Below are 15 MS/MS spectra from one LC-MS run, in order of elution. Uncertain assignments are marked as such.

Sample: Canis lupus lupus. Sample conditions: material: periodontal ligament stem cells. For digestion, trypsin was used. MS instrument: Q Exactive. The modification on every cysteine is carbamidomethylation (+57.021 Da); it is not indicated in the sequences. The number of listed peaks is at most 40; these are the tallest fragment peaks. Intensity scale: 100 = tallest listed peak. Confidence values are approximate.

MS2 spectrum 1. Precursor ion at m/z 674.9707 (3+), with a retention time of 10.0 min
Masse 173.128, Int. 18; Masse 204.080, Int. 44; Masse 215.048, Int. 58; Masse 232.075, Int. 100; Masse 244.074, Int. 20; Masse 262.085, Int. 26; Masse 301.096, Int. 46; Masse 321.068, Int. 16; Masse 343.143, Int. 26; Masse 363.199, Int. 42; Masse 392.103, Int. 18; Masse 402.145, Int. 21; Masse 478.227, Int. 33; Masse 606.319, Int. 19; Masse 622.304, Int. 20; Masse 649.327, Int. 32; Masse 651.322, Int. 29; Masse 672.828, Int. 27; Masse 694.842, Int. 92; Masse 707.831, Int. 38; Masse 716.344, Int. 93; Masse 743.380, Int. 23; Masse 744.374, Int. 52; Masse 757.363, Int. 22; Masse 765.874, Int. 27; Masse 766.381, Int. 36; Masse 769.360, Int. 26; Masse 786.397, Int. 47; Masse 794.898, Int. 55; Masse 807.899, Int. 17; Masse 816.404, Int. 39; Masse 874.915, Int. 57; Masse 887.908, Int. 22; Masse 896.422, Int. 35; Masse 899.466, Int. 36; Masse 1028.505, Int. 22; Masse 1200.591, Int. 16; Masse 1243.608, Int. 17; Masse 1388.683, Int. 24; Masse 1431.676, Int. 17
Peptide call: ACCTVSTSQELHK[Carbamyl]DTSR
P(correct): 0.85
Other contenders: something else (0.15)
What each peak is:
204.080	a2
232.075	b2
244.074	internal-CT-H2O
262.085	internal-CT
321.068	internal-CC
363.199	y3
392.103	b3
478.227	y4
622.304	y10²⁺
649.327	y5
672.828	y11²⁺
707.831	y12-NH3²⁺
716.344	y12²⁺
757.363	y13-NH3²⁺
765.874	y13²⁺
766.381	y13²⁺ 13C
769.360	y6-NH3
786.397	y6
807.899	y14-NH3²⁺
816.404	y14²⁺
887.908	y15-NH3²⁺
896.422	y15²⁺
899.466	y7
1028.505	y8
1243.608	y10
1431.676	y12

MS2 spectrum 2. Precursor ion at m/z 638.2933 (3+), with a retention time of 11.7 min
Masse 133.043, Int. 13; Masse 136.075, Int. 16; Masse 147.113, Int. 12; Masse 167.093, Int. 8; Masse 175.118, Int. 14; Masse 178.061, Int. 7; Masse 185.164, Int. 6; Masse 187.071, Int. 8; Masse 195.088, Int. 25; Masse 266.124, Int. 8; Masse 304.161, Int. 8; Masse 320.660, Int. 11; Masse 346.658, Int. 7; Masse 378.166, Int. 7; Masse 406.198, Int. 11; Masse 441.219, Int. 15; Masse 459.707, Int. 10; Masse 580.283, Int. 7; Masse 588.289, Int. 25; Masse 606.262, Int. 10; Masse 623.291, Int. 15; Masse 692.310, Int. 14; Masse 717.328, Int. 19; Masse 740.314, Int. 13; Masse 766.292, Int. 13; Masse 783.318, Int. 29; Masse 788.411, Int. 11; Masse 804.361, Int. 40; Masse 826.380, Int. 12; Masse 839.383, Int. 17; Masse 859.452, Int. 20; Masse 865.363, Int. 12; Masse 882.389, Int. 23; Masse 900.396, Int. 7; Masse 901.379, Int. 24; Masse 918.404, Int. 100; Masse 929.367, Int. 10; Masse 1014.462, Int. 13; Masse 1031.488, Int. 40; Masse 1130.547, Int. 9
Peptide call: GHAK[Carbamyl]DACVINSEFHER
P(correct): 0.90
What each peak is:
133.043	C(cam) immonium
167.093	a2
175.118	y1
187.071	internal-DA
195.088	b2
266.124	b3
304.161	y2
441.219	y3
459.707	y7²⁺
588.289	y4
606.262	b6-NH3
623.291	b6
717.328	y5
766.292	b7-NH3
783.318	b7
804.361	y6
865.363	b8-NH3
882.389	b8
900.396	y7-H2O
901.379	y7-NH3
918.404	y7
1014.462	y8-NH3
1031.488	y8
1130.547	y9

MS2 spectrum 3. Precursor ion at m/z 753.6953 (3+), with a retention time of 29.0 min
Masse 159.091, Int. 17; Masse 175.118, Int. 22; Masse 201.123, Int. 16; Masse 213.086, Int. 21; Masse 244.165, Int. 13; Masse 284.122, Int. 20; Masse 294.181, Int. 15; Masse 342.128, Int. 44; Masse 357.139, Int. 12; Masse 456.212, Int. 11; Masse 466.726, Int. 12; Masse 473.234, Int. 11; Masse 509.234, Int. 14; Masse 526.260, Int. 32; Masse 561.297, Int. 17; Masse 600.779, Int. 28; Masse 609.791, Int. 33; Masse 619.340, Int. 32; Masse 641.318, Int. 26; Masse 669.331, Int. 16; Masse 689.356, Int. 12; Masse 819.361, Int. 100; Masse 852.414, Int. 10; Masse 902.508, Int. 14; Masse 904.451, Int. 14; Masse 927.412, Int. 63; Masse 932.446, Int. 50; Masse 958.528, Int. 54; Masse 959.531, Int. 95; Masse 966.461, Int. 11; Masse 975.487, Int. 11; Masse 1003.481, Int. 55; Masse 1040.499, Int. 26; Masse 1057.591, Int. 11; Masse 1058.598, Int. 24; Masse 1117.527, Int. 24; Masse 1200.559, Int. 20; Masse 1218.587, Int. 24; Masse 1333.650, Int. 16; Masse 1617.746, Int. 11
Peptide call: DRPSFSEIANTLGDNPADNKP with an M+1 precursor
P(correct): 0.99
What each peak is:
244.165	y2
284.122	internal-PAD
466.726	b8²⁺
473.234	y4
526.260	y5-H2O
600.779	b11-H2O²⁺
609.791	b11²⁺
641.318	y6
819.361	b7
904.451	a8
927.412	y9
932.446	b8
975.487	a9
1003.481	b9
1040.499	y10
1117.527	b10
1200.559	b11-H2O
1617.746	b15

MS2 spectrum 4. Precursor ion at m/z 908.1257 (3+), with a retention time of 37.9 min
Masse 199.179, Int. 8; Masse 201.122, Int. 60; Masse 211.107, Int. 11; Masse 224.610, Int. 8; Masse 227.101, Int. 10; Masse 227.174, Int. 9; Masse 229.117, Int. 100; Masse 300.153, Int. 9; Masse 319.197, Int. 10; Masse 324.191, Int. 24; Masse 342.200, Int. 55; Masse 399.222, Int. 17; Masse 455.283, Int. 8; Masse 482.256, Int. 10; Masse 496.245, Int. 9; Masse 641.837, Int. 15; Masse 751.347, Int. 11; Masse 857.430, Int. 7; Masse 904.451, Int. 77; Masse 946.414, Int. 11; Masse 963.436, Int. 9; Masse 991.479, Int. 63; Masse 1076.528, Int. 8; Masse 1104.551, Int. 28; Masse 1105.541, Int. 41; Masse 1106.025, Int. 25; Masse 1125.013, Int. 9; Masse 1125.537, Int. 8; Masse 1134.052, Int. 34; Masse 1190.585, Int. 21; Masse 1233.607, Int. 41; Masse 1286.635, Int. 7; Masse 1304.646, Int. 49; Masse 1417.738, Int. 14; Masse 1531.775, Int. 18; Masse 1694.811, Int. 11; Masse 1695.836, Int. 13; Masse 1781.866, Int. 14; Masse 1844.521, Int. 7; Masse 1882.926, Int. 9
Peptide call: EVILGPETTSYNLAELSPSTHYTAK with an M+1 precursor
P(correct): 0.99
What each peak is:
199.179	internal-IL-CO
201.122	a2
211.107	b2-H2O
227.101	internal-PE
227.174	internal-IL
229.117	b2
319.197	y3
324.191	b3-H2O
342.200	b3
455.283	b4
482.256	y4
496.245	y9²⁺
904.451	y8
991.479	y9
1104.551	y10
1105.541	y20²⁺
1125.537	y21-NH3²⁺
1134.052	y21²⁺
1190.585	b11
1233.607	y11
1286.635	b12-H2O
1304.646	b12
1417.738	b13
1531.775	y14
1694.811	y15
1781.866	y16
1882.926	y17

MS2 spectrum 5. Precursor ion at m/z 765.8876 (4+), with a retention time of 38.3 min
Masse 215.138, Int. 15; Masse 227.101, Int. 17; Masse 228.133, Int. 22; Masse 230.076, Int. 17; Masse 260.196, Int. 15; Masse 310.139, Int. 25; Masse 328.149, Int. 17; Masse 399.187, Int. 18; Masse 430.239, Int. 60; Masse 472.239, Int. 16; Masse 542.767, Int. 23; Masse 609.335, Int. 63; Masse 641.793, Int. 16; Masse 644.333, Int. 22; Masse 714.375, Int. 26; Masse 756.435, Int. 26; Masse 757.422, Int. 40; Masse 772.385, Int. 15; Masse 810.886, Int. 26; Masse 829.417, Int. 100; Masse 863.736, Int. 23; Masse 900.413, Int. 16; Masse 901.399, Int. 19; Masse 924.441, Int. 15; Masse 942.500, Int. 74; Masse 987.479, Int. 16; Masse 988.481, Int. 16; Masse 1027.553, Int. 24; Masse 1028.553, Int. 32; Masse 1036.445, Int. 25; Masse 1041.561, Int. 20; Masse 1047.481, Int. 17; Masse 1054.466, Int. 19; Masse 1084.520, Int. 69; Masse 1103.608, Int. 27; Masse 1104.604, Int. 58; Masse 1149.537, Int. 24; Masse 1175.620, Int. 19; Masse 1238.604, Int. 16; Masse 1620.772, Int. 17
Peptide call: LGTAEIEDAMANHPAVPETAVIGYPHDIK with an M+1 precursor
P(correct): 0.90
What each peak is:
260.196	y2
310.139	internal-PET-H2O
328.149	internal-PET
399.187	internal-PETA
472.239	b5
609.335	y5
714.375	b7
772.385	y6
810.886	b16²⁺
829.417	y7
942.500	y8
1041.561	y9
1620.772	b16

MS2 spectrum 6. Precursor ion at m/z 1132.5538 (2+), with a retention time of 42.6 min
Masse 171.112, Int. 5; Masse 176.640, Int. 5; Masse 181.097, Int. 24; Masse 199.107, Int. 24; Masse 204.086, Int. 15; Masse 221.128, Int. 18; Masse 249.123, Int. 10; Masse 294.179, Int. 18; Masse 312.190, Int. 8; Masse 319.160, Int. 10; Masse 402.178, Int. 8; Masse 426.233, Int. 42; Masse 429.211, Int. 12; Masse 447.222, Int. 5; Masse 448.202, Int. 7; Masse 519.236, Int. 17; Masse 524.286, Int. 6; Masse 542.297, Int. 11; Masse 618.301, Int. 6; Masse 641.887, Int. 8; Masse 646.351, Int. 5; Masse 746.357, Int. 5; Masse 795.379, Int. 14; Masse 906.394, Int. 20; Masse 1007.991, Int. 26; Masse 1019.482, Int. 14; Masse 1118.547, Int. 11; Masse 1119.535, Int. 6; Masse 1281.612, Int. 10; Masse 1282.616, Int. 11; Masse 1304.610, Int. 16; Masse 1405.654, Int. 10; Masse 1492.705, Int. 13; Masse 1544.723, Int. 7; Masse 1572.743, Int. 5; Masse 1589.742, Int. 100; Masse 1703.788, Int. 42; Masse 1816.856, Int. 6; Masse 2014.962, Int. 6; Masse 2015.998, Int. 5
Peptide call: TFPTINPSTGEVICQVAEGDK with an M+1 precursor
P(correct): 0.99
What each peak is:
171.112	internal-VA
181.097	internal-PT-H2O
199.107	internal-PT
221.128	a2
249.123	b2
294.179	internal-PTI-H2O
312.190	internal-PTI
319.160	y3
402.178	internal-ICQ
426.233	internal-PTIN
429.211	b4-H2O
447.222	b4
448.202	y4
519.236	y5
542.297	b5-H2O
618.301	y6
746.357	y7
795.379	y15²⁺
906.394	y8
1007.991	y19²⁺
1019.482	y9
1118.547	y10
1304.610	y12
1405.654	y13
1492.705	y14
1589.742	y15
1703.788	y16
1816.856	y17
2014.962	y19

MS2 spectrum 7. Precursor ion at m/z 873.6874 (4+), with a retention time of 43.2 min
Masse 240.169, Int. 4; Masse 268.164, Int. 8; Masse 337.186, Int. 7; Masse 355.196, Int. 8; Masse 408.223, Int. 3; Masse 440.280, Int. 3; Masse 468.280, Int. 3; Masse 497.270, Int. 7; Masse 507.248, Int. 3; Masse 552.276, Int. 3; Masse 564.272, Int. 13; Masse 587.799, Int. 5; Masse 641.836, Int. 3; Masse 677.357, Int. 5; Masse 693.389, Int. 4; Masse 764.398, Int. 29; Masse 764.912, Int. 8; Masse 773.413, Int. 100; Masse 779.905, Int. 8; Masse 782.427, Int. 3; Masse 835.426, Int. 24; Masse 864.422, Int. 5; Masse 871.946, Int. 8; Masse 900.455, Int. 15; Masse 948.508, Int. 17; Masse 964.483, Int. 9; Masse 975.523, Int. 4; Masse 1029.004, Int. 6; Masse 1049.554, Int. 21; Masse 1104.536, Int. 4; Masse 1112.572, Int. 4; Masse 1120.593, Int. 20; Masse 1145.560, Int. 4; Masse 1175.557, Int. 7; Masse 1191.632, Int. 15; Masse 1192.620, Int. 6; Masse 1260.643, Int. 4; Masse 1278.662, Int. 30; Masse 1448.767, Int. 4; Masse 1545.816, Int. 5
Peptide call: QEALTGAHLEAALEEGAGPSPTTFHYELVQAPR with an M+1 precursor
P(correct): 0.60
Other contenders: something else (0.40)
What each peak is:
552.276	b11-H2O²⁺
587.799	b12-H2O²⁺
779.905	y13²⁺
871.946	y15²⁺
900.455	y16²⁺
964.483	y18²⁺
975.523	y8
1029.004	y19²⁺
1104.536	b11-NH3
1112.572	y9
1175.557	b12-NH3

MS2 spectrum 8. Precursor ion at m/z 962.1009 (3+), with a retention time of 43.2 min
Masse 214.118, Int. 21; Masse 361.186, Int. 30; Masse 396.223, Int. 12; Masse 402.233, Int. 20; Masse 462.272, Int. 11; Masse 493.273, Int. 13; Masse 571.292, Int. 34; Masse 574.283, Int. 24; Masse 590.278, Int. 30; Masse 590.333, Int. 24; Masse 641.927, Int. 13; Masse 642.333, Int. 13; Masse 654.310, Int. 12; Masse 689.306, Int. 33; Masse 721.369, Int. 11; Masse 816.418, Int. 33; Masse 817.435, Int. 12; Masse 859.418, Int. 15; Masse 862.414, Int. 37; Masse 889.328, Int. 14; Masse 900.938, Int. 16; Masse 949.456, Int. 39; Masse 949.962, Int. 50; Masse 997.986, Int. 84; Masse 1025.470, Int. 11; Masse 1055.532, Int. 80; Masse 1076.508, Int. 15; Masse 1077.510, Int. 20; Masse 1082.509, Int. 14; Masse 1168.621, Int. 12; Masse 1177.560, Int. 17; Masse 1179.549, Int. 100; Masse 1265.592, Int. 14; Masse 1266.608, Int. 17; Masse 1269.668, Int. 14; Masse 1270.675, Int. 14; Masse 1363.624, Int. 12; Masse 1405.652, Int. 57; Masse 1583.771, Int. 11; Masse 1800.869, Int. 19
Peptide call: GGMDYAYMPPPGLQPEPGYGYAPNQGR with an M+1 precursor
P(correct): 0.90
What each peak is:
396.223	internal-PGLQ
462.272	internal-PPPGL
493.273	internal-PPGLQ
571.292	y5
590.278	y11²⁺
642.333	y6
862.414	y8
889.328	b8
900.938	y17²⁺
949.456	y18²⁺
949.962	y18²⁺ 13C
997.986	y19²⁺
1025.470	y9
1082.509	y10
1179.549	y11
1405.652	y13
1800.869	y17

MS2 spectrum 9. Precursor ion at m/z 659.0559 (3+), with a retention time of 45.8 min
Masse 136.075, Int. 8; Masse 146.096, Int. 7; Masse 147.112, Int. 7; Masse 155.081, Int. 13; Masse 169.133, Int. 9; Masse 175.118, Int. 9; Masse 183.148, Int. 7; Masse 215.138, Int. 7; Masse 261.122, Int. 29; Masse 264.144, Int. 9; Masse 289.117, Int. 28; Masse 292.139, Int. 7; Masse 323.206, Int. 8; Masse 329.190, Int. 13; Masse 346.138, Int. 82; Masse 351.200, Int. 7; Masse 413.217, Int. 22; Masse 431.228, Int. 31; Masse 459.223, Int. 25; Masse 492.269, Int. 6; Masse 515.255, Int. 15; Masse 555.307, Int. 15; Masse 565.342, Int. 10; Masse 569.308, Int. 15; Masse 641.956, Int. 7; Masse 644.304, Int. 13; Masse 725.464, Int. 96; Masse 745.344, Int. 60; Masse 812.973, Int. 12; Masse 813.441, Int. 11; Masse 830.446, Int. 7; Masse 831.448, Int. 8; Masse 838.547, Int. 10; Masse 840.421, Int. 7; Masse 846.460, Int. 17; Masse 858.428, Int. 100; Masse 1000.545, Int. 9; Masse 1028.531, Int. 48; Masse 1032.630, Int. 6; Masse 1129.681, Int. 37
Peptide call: PGPVGPDLLPGHIPIQVIR
P(correct): 0.90
What each peak is:
155.081	b2
175.118	y1
292.139	internal-PGH
323.206	a4
351.200	b4
565.342	y10²⁺
569.308	b12²⁺
725.464	y6
812.973	y15²⁺
838.547	y7
846.460	b9
1000.545	b11
1032.630	y9
1129.681	y10

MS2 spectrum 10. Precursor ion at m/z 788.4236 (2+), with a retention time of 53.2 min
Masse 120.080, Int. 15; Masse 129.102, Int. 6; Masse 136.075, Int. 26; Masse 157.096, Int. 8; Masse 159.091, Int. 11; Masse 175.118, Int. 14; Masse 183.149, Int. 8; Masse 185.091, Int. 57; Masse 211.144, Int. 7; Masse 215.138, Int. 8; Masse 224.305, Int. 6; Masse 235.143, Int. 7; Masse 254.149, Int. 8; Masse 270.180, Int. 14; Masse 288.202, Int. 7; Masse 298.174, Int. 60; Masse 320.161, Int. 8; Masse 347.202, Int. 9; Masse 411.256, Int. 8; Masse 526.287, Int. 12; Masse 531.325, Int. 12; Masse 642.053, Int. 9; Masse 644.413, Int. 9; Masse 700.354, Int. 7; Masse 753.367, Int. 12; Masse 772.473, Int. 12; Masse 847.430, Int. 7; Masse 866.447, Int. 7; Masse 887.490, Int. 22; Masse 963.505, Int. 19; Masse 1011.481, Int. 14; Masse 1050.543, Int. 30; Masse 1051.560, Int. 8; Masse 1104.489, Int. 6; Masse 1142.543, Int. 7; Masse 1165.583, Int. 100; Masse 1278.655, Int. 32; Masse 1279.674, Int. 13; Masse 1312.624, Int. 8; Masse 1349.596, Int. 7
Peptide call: [Delta:H(2)C(2)]-TGLIDYDQLALTAR
P(correct): 0.85
Other contenders: something else (0.15)
What each peak is:
136.075	Y immonium
157.096	a2
175.118	y1
185.091	b2
215.138	internal-LT
270.180	a3
298.174	b3
347.202	y3
411.256	b4
526.287	b5
531.325	y5
644.413	y6
772.473	y7
887.490	y8
1050.543	y9
1165.583	y10
1278.655	y11

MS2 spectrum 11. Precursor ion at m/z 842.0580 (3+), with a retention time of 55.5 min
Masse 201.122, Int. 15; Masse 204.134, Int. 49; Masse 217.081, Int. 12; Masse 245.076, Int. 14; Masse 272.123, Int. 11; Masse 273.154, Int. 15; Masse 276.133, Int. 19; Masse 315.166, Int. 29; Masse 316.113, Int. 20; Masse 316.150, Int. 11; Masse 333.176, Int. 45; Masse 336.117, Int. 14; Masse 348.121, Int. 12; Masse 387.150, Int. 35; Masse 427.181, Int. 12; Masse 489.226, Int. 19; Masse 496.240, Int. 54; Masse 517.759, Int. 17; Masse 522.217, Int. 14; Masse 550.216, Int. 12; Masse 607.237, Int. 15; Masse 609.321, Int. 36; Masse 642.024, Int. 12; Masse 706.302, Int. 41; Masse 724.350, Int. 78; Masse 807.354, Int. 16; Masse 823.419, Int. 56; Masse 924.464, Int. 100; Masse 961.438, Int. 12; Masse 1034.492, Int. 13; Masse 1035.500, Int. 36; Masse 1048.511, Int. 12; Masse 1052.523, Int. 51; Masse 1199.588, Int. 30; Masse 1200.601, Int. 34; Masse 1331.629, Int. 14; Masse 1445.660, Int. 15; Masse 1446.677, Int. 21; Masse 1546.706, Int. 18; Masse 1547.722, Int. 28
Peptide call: not identified

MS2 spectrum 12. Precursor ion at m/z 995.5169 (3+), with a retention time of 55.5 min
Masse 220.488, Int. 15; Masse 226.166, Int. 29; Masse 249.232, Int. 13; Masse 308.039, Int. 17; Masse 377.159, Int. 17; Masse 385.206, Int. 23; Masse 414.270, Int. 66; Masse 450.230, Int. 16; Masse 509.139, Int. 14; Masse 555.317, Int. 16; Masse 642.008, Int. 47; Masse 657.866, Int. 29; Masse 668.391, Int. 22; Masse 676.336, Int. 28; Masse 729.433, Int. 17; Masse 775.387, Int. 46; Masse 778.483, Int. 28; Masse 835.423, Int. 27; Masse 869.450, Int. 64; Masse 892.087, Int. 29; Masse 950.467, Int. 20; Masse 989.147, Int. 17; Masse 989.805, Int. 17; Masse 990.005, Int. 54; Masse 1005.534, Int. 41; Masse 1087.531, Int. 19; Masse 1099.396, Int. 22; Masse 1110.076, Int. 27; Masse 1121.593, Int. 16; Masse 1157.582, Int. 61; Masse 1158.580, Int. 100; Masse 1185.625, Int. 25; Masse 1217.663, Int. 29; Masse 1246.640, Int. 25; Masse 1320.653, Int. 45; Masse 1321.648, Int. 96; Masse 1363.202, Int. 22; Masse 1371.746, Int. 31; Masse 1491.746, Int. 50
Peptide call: GIPGPVGEQGLPGSPGPDGPPGPMGPPGLPGLK with an M+1 precursor
P(correct): 0.90
What each peak is:
414.270	y4
657.866	y14²⁺
778.483	y8
835.423	b9
869.450	y19²⁺
990.005	y22²⁺
1005.534	b11
1217.663	y13
1246.640	b14
1321.648	y29-NH3²⁺
1371.746	y15

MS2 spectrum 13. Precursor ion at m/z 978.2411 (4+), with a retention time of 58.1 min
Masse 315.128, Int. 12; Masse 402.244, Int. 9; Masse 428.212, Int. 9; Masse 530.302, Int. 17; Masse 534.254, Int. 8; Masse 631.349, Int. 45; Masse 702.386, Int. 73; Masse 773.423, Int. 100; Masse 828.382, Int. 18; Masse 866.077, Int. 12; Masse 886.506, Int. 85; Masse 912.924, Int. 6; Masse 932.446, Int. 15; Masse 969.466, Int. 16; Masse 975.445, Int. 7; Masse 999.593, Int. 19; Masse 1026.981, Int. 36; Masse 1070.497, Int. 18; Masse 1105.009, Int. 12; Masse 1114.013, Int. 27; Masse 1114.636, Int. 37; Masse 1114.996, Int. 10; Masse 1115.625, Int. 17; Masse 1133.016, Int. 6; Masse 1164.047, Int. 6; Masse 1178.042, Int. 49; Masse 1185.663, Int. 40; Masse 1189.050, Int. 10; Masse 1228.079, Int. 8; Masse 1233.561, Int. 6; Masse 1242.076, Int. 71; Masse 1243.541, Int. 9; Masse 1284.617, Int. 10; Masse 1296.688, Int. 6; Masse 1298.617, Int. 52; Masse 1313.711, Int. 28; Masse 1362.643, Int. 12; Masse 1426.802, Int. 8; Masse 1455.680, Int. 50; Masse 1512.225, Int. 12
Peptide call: AFSEVPDRAPDGRPEEALDSSQQLQADILAATQNLR with an M+1 precursor
P(correct): 0.99
What each peak is:
315.128	internal-QAD
402.244	y3
428.212	internal-LQAD
530.302	y4
534.254	b5
631.349	y5
702.386	y6
773.423	y7
828.382	b23³⁺
866.077	b24³⁺
886.506	y8
912.924	b17²⁺
932.446	b26³⁺
969.466	b18²⁺
999.593	y9
1026.981	b19²⁺
1070.497	b20²⁺
1105.009	b21-H2O²⁺
1114.013	b21²⁺
1178.042	b22²⁺
1185.663	y11
1233.561	b23-NH3²⁺
1242.076	b23²⁺
1296.688	y12-NH3
1298.617	b24²⁺
1313.711	y12
1362.643	b25²⁺
1426.802	y13
1455.680	b27²⁺
1512.225	b28²⁺

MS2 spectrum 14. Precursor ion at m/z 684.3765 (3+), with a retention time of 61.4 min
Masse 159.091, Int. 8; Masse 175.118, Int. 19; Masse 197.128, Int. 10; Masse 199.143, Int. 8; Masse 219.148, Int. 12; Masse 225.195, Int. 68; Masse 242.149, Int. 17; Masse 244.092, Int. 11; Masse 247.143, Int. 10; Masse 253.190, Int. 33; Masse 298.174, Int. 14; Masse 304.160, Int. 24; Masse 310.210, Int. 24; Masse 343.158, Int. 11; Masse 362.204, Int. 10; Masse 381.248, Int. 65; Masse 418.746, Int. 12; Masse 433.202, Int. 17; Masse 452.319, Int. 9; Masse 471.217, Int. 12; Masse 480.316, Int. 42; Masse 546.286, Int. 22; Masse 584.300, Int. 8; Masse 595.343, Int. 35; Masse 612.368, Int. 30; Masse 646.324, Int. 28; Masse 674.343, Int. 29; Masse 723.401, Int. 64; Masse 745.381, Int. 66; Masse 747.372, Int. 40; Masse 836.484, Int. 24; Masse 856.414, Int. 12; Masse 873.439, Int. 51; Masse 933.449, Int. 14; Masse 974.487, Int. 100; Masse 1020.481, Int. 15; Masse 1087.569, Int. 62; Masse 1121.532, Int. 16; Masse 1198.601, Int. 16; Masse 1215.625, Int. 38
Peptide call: [Delta:H(2)C(2)]-IIGAVDQIQLTQAQLEER
P(correct): 0.85
Other contenders: something else (0.15)
What each peak is:
175.118	y1
225.195	a2
242.149	internal-QI
244.092	internal-DQ
253.190	b2
304.160	y2
310.210	b3
343.158	internal-VDQ
381.248	b4
433.202	y3
452.319	a5
480.316	b5
546.286	y4
595.343	b6
674.343	y5
723.401	b7
745.381	y6
836.484	b8
856.414	y7-NH3
873.439	y7
974.487	y8
1087.569	y9
1198.601	y10-NH3
1215.625	y10

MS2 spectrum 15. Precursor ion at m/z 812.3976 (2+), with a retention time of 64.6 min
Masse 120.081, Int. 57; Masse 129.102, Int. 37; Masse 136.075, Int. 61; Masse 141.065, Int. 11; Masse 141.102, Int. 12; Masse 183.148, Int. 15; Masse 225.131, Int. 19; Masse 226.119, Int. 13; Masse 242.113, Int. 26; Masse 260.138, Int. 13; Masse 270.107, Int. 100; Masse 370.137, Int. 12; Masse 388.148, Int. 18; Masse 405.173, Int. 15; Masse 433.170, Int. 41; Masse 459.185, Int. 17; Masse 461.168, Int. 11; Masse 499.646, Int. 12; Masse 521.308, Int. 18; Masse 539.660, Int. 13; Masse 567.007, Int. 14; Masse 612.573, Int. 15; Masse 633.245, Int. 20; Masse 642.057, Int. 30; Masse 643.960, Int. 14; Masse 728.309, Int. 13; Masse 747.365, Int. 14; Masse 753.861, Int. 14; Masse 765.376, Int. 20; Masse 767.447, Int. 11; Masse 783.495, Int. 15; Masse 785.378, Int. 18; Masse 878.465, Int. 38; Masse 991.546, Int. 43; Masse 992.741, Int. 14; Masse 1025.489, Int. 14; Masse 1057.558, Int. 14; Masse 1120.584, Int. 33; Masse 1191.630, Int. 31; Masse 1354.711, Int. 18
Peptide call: [Delta:H(2)C(2)]-ENYAELLEDNFLK
P(correct): 0.90
What each peak is:
120.081	F immonium
129.102	y1-H2O
136.075	Y immonium
242.113	a2
270.107	b2
405.173	a3
433.170	b3
521.308	y4
633.245	b5
747.365	y6-H2O
765.376	y6
878.465	y7
991.546	y8
1120.584	y9
1191.630	y10
1354.711	y11